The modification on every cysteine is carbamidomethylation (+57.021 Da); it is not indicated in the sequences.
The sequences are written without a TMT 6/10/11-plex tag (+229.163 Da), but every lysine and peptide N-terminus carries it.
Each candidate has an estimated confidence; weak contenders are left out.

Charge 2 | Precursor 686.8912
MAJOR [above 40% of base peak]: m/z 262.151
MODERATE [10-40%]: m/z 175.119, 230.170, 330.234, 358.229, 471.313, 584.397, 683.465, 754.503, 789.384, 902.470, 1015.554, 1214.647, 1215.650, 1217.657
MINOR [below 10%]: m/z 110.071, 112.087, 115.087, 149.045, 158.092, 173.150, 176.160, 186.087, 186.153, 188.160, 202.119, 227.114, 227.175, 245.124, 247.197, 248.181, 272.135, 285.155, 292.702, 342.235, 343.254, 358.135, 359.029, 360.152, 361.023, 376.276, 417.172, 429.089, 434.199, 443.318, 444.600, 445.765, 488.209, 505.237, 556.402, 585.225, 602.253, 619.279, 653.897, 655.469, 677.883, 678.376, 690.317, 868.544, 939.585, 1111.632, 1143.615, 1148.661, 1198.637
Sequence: QLIVANAGDSR
Confidence: secure
Modifications: only the fixed ones
Formula: C55[13C]4H102N17[15N]O19
Calculated mass: 1371.7673 Da
Mass error: +0.4 ppm
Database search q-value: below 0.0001
Taxon: Rattus norvegicus
Measured neutral mass: 1371.768 Da
Assignments:
| m/z | ion |
|---|---|
| 112.09 | immonium R-NH3 |
| 158.09 | y1-NH3 |
| 175.12 | y1 |
| 186.09 | internal-AN |
| 227.18 | internal-LI |
| 230.17 | tag ion |
| 245.12 | y2-NH3 |
| 262.15 | y2 |
| 285.16 | internal-VAN |
| 330.23 | a1 |
| 358.14 | internal-NAGD |
| 358.23 | b1 |
| 360.15 | y3-NH3 |
| 417.17 | y4-NH3 |
| 434.20 | y4 |
| 443.32 | a2 |
| 471.31 | b2 |
| 488.21 | y5-NH3 |
| 505.24 | y5 |
| 556.40 | a3 |
| 584.40 | b3 |
| 602.25 | y6-NH3 |
| 619.28 | y6 |
| 655.47 | a4 |
| 677.88 | p-H2O++ |
| 678.38 | p-NH3++ |
| 683.47 | b4 |
| 690.32 | y7 |
| 754.50 | b5 |
| 789.38 | y8 |
| 868.54 | b6 |
| 902.47 | y9 |
| 939.59 | b7 |
| 1015.55 | y10 |
| 1111.63 | b9 |

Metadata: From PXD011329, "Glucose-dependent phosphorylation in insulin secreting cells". Origin (species): Rattus norvegicus. Sample details: strain: INS-1E; material: cell lysate; medium: Krebs-Ringer bicarbonate HEPES buffer; multiplexed conditions: high glucose 16.7 mM and low glucose 2.5 mM at 5, 30 and 60 min. Digestion enzyme: trypsin. Run on LTQ Orbitrap Elite.